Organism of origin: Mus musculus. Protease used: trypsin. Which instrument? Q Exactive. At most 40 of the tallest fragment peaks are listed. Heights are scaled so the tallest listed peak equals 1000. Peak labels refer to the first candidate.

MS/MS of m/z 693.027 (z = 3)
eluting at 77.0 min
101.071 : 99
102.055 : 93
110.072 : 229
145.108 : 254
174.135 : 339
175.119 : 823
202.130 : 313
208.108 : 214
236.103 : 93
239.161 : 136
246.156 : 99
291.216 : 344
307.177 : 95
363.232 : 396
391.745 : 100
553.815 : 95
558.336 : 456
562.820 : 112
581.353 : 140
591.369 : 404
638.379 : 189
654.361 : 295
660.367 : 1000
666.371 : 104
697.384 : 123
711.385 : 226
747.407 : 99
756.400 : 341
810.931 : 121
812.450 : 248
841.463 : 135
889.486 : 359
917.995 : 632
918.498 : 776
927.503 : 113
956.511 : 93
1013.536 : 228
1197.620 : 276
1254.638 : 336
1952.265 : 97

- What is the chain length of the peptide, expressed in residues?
  Peptide length = 18 residues.

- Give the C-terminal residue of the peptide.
  R, arginine.

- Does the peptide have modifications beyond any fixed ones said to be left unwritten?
  Yes, record an iTRAQ 4-plex tag on the N-terminus, an iTRAQ 4-plex tag on K5 and phosphorylation on S12.

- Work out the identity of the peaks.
  Q immonium = 101.071 | E immonium = 102.055 | tag ion = 145.108 | a1 = 174.135 | y1 = 175.119 | b1 = 202.130 | y2 = 246.156 | b5^2+ = 363.232 | b6^2+ = 391.745 | b10-18^2+ = 553.815 | y5 = 558.336 | b10^2+ = 562.820 | PGPK(itraq4)G internal = 581.353 | parent-98^3+ = 660.367 | b13-98^2+ = 711.385 | y7-98 = 756.400 | b15-98^2+ = 810.931 | y15-98^2+ = 812.450 | y17-98^2+ = 889.486 | y9-98 = 956.511 | y10-98 = 1013.536 | y12-98 = 1197.620 | y13-98 = 1254.638

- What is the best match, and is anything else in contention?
  (itraq4)-GPGPK(itraq4)GPSGTVS(ph)EAQLAR (confidence 95%)